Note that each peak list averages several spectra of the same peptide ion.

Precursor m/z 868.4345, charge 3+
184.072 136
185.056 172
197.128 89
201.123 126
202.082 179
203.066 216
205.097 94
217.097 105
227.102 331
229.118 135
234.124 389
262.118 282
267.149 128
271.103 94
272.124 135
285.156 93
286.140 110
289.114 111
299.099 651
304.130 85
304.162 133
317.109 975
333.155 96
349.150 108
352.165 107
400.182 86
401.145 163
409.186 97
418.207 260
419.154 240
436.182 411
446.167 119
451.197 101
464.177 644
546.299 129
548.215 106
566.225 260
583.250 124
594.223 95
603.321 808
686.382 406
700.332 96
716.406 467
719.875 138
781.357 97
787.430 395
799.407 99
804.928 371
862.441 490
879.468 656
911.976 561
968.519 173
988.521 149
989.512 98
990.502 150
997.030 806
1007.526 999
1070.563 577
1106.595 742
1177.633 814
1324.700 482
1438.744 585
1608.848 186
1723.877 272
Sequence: NSN(deam)FFGLVDGLNFAVQYLGKNER, probability 85% or N(deam)SNFFGLVDGLNFAVQYLGKNER, probability 15%
Positional isomers that this scan does not fully resolve.
PTMs: deamidation on N3 | Theoretical neutral mass: 2602.2816 Da | Matched intensity: 82% | Backbone bonds with an ion: 19 of 22 | Protein: Outer membrane porin F (ompF, P02931) | Position in protein: 163-185 | Taxon: Escherichia coli | Order not shown by the fragments: N1-S2, G10-L11, E22-R23
Interpreted peaks under the best match:
- b2-H2O, 184.072
- b2-NH3, 185.056
- b2, 202.082
- int SN(deam), 203.066
- int FG, 205.097
- int NF-CO, 234.124
- int NF, 262.118
- int VDG, 272.124
- int GLN, 285.156
- int DGL, 286.140
- a3, 289.114
- b3-H2O, 299.099
- y2, 304.162
- b3, 317.109
- int NFA, 333.155
- int FFG, 352.165
- int DGLN, 400.182
- y3, 418.207
- a4, 436.182
- b4-H2O, 446.167
- b4, 464.177
- y4, 546.299
- b5-NH3, 594.223
- y5, 603.321
- y6, 716.406
- y12++, 719.875
- b7, 781.357
- y14++, 804.928
- y15++, 862.441
- y7, 879.468
- y16++, 911.976
- y17++, 968.519
- y18-NH3++, 988.521
- y8-H2O, 989.512
- y8-NH3, 990.502
- y18++, 997.030
- y8, 1007.526
- y19++, 1070.563
- y9, 1106.595
- y10, 1177.633
- y11, 1324.700
- y12, 1438.744
- y14, 1608.848
- y15, 1723.877

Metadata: The biological source of the sample is Escherichia coli. These are HCD spectra.